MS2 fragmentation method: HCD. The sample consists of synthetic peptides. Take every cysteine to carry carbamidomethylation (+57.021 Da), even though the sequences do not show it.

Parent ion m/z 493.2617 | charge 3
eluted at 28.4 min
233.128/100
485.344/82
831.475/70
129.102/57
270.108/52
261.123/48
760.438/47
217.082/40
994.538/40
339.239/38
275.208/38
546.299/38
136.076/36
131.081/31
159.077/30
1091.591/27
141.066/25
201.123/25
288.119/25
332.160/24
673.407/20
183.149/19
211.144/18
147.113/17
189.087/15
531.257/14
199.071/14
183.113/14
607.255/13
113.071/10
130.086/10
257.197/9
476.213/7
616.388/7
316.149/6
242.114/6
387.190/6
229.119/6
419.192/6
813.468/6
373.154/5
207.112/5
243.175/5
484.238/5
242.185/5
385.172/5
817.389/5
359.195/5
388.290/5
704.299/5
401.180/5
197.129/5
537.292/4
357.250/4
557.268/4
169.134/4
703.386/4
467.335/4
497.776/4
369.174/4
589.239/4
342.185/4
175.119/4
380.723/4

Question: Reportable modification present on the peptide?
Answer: Nope.

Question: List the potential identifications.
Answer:
* ASEVPYASGMPIKK: 99%

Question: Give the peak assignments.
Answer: {"233.13": "internal PY-CO", "485.34": "y4", "831.48": "y8", "129.10": "y1-H2O", "270.11": "b3-H2O", "261.12": "internal PY", "760.44": "y7", "217.08": "internal SE", "994.54": "y9", "339.24": "internal PIK", "275.21": "y2", "546.30": "y10^2", "136.08": "immonium Y", "131.08": "a2", "159.08": "b2", "1091.59": "y10", "141.07": "b2-H2O", "201.12": "internal EV-CO", "288.12": "b3", "332.16": "internal PYA", "673.41": "y6", "183.15": "internal PI-CO", "211.14": "internal PI", "147.11": "y1", "189.09": "internal SE-CO", "199.07": "internal SE-H2O", "607.26": "internal PYASGM", "130.09": "y1-NH3", "257.20": "y2-H2O", "476.21": "internal PYASG", "616.39": "y5", "316.15": "internal SEV", "387.19": "b4", "229.12": "internal EV", "419.19": "internal PYAS", "813.47": "y8-H2O", "373.15": "internal SGMP", "243.18": "y4^2", "484.24": "b5", "242.19": "internal IK", "359.20": "a4", "388.29": "y3", "197.13": "internal VP", "537.29": "y10-H2O^2", "169.13": "internal VP-CO", "467.34": "y4-H2O", "497.78": "y9^2", "369.17": "b4-H2O", "342.19": "internal MPI", "380.72": "y7^2"}